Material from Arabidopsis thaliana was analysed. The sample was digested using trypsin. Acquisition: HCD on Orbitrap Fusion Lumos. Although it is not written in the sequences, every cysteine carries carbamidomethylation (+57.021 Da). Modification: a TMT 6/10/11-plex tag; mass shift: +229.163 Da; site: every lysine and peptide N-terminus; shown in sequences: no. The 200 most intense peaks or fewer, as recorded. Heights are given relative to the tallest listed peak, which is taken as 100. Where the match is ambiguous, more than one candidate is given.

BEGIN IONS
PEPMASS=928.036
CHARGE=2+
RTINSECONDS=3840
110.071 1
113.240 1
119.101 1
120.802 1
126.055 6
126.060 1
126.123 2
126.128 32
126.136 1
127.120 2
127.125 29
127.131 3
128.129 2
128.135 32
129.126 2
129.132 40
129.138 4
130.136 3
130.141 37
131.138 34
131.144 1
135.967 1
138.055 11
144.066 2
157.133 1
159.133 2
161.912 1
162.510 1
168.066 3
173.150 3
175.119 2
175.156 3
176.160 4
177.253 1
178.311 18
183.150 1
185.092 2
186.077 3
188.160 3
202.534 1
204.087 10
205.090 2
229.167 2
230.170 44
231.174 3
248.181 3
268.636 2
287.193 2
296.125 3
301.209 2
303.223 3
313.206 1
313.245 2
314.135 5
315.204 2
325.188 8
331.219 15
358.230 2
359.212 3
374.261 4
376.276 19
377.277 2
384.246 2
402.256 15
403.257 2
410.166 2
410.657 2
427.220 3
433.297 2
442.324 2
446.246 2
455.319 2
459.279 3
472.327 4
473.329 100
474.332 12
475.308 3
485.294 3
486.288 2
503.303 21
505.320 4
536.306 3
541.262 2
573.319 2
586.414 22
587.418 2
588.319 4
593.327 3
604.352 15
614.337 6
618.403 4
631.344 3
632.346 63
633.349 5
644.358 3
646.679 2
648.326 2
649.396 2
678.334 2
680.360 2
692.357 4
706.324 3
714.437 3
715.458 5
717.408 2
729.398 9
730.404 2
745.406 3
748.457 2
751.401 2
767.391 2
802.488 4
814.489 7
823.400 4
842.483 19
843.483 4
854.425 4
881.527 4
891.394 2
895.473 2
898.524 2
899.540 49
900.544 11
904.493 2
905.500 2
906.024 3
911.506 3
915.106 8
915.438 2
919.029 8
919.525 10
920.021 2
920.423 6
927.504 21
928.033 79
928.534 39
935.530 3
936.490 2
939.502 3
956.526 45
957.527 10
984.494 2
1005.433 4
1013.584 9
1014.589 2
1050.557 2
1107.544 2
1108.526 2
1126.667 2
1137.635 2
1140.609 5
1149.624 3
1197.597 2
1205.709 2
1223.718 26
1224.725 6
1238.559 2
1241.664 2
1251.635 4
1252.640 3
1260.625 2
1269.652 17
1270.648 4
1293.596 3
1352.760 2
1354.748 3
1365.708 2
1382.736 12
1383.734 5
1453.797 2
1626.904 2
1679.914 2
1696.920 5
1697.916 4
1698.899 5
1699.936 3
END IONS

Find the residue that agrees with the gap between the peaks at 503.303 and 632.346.
That is a gap of 129.043, so it matches glutamate (E) (residue mass 129.043).

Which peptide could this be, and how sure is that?
1. TATEPLNPSELPK 99%

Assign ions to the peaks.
[(126.123, "tag reporter"), (126.128, "tag reporter"), (126.136, "tag reporter"), (127.120, "tag reporter"), (127.125, "tag reporter"), (127.131, "tag reporter"), (128.129, "tag reporter"), (128.135, "tag reporter"), (129.126, "tag reporter"), (129.132, "tag reporter"), (129.138, "tag reporter"), (130.136, "tag reporter"), (130.141, "tag reporter"), (131.138, "tag reporter"), (131.144, "tag reporter"), (185.092, "int PS"), (230.170, "tag ion"), (231.174, "tag ion iso1"), (296.125, "int PSE-H2O"), (303.223, "a1"), (314.135, "int PSE"), (325.188, "int PLN"), (331.219, "b1"), (374.261, "a2"), (376.276, "y1"), (377.277, "y1 iso1"), (384.246, "b2-H2O"), (402.256, "b2"), (403.257, "b2 iso1"), (427.220, "int PSEL"), (455.319, "y2-H2O"), (473.329, "y2"), (474.332, "y2 iso1"), (475.308, "a3"), (485.294, "b3-H2O"), (503.303, "b3"), (586.414, "y3"), (587.418, "y3 iso1"), (604.352, "a4"), (614.337, "b4-H2O"), (632.346, "b4"), (633.349, "b4 iso1"), (715.458, "y4"), (729.398, "b5"), (730.404, "b5 iso1"), (802.488, "y5"), (814.489, "a6"), (842.483, "b6"), (843.483, "b6 iso1"), (881.527, "y6-H2O"), (899.540, "y6"), (900.544, "y6 iso1"), (919.029, "precursor-H2O++"), (919.525, "precursor-H2O++ iso1"), (920.021, "precursor-H2O++ iso2"), (928.033, "precursor++"), (928.534, "a7"), (939.502, "b7-NH3"), (956.526, "b7"), (957.527, "b7 iso1"), (1013.584, "y7"), (1014.589, "y7 iso1"), (1126.667, "y8"), (1140.609, "b9"), (1205.709, "y9-H2O"), (1223.718, "y9"), (1224.725, "y9 iso1"), (1241.664, "a10"), (1251.635, "b10-H2O"), (1252.640, "b10-H2O iso1"), (1269.652, "b10"), (1270.648, "b10 iso1"), (1352.760, "y10"), (1354.748, "a11"), (1365.708, "b11-NH3"), (1382.736, "b11"), (1383.734, "b11 iso1")]
Apparently also in the isolation window: ESMEVDTSELEK (2+), giving b2 446.246, y2 505.320, y3 618.403, b4 706.324, b6 920.423, y6 935.530, y7 1050.557, y8 1149.624